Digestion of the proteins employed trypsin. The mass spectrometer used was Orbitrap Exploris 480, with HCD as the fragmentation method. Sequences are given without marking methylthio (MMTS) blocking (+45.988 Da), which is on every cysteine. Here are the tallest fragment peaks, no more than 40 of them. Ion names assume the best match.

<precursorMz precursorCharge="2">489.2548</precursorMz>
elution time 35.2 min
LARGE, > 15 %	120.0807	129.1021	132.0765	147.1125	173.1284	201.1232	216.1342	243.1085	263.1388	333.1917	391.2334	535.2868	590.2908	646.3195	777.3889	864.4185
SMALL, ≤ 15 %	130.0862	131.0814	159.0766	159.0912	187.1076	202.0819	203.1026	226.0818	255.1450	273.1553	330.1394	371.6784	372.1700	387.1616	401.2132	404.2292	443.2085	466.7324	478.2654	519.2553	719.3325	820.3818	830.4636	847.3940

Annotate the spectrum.
120.0807 = imm. F | 173.1284 = a2 | 201.1232 = b2 | 255.1450 = GSK-H2O internal | 263.1388 = y2 | 273.1553 = GSK internal | 330.1394 = SNQ internal | 387.1616 = SNQG internal | 391.2334 = y3 | 401.2132 = QGSK internal | 478.2654 = y4 | 535.2868 = y5 | 646.3195 = y6-NH3 | 777.3889 = y7 | 847.3940 = y8-NH3 | 864.4185 = y8

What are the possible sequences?
ISNQGSKPF (near certain, 99%)

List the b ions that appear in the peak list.
b2.

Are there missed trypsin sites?
There are none.

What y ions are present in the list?
y2, y3, y4, y5, y7 and y8.